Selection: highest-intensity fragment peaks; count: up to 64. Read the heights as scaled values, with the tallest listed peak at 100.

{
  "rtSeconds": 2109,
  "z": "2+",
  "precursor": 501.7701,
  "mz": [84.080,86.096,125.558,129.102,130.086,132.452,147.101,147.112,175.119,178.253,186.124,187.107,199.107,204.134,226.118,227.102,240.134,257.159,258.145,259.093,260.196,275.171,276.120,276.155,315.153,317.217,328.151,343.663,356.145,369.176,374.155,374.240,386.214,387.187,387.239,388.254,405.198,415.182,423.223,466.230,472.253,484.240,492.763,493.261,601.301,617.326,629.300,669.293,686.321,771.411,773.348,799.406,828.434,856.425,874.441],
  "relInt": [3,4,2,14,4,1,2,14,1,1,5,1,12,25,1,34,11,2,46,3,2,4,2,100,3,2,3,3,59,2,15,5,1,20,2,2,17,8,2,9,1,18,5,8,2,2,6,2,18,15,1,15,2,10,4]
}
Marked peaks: 147.11 is y1 +K; 204.13 is y2 +G; 317.22 is y3 +L; 374.24 is y4 +G; 617.33 is y6 +NE; 386.21 is b4; 629.30 is b6 +NE; 315.15 is b6++; 686.32 is b7 +G; 343.66 is b7++; 799.41 is b8 +L; 856.43 is b9 +G; 129.10 is y1-H2O; 130.09 is y1-NH3; 186.12 is y2-H2O; 187.11 is y2-NH3; 669.29 is b7-NH3; 601.30 is a6; 771.41 is a8; 828.43 is a9; 492.76 is prec-H2O++; 493.26 is prec-NH3++; 84.08 is imm K-NH3; 86.10 is imm L/I
Possible sequences: {"RASANEGLGK": "99%"}
Chemical formula: C40H71N15O15; Calculated mass: 1001.5254 Da; Precursor error: +0.2 ppm; Matched intensity: 31%; Bond coverage: 5 of 9; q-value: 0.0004; Precursor neutral mass: 1001.526 Da

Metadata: The protein sample was treated with trypsin for digestion. Ion dissociation was performed by HCD.